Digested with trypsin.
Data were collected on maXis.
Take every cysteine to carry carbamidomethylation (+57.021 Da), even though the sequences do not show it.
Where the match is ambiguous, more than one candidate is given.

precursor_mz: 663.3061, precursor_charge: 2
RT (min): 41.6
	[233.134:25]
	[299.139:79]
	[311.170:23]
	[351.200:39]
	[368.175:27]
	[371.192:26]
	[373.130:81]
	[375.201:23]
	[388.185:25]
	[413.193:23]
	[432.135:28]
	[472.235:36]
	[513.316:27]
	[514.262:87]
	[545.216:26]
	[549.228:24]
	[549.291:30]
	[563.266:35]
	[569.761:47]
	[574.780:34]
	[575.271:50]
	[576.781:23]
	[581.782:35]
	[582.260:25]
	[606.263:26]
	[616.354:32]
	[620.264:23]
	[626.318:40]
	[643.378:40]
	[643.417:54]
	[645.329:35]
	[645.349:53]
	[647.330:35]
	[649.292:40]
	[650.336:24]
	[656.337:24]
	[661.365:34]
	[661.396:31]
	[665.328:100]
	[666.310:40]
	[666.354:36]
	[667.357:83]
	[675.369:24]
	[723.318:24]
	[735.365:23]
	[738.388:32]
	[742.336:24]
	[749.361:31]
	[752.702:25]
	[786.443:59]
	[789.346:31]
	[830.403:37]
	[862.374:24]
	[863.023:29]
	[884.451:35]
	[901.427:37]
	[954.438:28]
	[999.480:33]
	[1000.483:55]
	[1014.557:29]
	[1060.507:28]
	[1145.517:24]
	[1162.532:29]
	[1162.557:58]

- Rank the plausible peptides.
  YYDEQIYGFK
Chance of being right: 99%

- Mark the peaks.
  299.139 (a2), 351.200 (y3), 514.262 (y4), 581.782 (y9^2), 738.388 (y6-17), 884.451 (y7), 999.480 (y8), 1145.517 (y9-17), 1162.532 (y9)

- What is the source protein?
  Kinesin-like protein KIN-14B (KIN14B, Q9FKP4), residues 832 to 841; the same sequence is also encoded elsewhere (other genes: 5).

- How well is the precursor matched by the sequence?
  From the calculated m/z, 663.3061, an error of +0.1 ppm follows.